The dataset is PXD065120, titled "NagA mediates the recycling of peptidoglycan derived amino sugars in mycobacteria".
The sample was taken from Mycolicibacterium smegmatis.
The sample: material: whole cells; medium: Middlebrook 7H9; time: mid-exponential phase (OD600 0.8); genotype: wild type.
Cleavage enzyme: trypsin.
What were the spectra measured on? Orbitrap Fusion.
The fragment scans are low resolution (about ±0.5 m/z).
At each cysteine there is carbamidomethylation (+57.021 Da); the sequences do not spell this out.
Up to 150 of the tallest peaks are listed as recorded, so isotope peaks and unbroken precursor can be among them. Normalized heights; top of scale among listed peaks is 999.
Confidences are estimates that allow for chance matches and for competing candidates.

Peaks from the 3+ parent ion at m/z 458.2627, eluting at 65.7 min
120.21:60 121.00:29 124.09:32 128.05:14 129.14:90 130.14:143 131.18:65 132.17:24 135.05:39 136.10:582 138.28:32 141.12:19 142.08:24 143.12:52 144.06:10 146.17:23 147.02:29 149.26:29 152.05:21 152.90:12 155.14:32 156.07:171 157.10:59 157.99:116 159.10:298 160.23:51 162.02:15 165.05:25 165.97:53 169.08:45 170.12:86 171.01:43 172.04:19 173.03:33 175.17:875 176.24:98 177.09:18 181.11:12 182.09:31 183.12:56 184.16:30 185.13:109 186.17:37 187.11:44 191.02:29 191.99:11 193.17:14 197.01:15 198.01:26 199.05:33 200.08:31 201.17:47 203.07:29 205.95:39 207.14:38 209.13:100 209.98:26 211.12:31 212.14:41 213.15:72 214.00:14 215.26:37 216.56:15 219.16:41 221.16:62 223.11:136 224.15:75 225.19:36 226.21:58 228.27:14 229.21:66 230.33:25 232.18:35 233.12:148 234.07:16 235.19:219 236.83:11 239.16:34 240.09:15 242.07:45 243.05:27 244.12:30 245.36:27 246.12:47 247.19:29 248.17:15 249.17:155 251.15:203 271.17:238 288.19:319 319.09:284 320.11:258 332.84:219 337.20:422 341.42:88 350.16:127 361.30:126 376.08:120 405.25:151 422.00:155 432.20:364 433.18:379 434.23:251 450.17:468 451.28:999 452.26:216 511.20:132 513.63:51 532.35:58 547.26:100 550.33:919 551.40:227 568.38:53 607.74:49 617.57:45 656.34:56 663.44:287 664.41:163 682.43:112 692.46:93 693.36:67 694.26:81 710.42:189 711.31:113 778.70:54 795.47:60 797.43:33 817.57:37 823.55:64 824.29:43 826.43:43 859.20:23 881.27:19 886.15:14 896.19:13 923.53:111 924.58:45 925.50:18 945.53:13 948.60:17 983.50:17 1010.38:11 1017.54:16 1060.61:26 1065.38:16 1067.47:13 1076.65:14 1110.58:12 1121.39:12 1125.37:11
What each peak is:
- y1 +R, 175.17
- y2 +L, 288.19
- y3 +Y, 451.28
- y4 +V, 550.33
- y5 +L, 663.44
- y6 +Y, 826.43
- y7 +P, 923.53
- b3 +QAH, 337.20
- b4 +L, 450.17
- b5 +P, 547.26
- b6 +Y, 710.42
- b7 +L, 823.55
- y2-NH3, 271.17
- y4-H2O, 532.35
- b2-H2O, 182.09
- b2-NH3, 183.12
- b3-H2O, 319.09
- b4-H2O, 432.20
- y3-H2O or b4-NH3, 433.18
- Imm-Y, 136.10
- y3 M+1, 452.26
- y4 M+1, 551.40
- y5 M+1, 664.41
- b6 M+1, 711.31
- y7 M+1, 924.58
Hits:
* QAHLPYLVYLR: near certain, 99%
Modifications: none; Monoisotopic mass: 1371.7663 Da; Matched intensity: 52%; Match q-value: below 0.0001; From protein: Carboxyltransferase subunit of acetyl-CoA carboxylase (accD3, I7G8E8); Observed mass: 1371.766 Da; Order taken from the database: Q1-H3